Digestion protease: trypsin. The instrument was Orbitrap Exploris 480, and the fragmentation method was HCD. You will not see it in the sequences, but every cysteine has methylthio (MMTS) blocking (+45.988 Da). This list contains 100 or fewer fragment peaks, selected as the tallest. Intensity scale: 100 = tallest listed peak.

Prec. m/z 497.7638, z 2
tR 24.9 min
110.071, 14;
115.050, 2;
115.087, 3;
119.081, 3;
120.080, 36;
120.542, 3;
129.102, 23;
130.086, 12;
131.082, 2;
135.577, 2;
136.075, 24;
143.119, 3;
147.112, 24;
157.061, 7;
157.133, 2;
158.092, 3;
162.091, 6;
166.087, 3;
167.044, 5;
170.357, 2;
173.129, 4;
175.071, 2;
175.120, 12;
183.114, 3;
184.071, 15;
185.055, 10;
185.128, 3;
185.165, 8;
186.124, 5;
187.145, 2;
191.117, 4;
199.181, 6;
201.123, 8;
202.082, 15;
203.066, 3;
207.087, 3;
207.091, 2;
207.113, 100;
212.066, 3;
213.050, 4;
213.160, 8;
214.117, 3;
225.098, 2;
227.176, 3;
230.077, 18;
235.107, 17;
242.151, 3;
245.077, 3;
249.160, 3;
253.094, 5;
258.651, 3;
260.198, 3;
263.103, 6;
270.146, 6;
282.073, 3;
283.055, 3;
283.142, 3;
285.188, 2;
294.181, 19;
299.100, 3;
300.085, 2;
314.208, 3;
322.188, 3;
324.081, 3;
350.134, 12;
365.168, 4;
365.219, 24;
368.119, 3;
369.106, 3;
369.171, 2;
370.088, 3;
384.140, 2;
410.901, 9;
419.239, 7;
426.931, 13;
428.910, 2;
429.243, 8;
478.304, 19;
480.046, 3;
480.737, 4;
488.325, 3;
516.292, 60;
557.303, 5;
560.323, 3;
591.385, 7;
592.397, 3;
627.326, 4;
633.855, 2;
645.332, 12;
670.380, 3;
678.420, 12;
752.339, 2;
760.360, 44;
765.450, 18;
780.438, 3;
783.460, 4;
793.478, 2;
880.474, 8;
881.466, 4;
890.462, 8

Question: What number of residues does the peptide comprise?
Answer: Residue count: 9.

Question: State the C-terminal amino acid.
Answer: K = lysine.

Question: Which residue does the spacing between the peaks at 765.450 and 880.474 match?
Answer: The spacing of 115.024 matches aspartate (D), whose residue mass is 115.027.

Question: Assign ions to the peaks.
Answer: {"Imm-F": 120.080, "y1-H2O": 129.102, "y1-NH3": 130.086, "y1": 147.112, "a2": 202.082, "b2-H2O": 212.066, "b2-NH3": 213.050, "b2": 230.077, "y2": 294.181, "b3-H2O": 299.100, "b3-NH3": 300.085, "int(SII)": 314.208, "y3": 365.219, "y4": 478.304, "y5": 591.385, "y6": 678.420, "y7": 765.450, "y8": 880.474}

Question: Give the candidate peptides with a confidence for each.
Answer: NDSSIIAFK (confidence 0.99)

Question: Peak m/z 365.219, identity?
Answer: The signal at m/z 365.219 is annotated y3: the last 3 residues (AFK), charge 1+.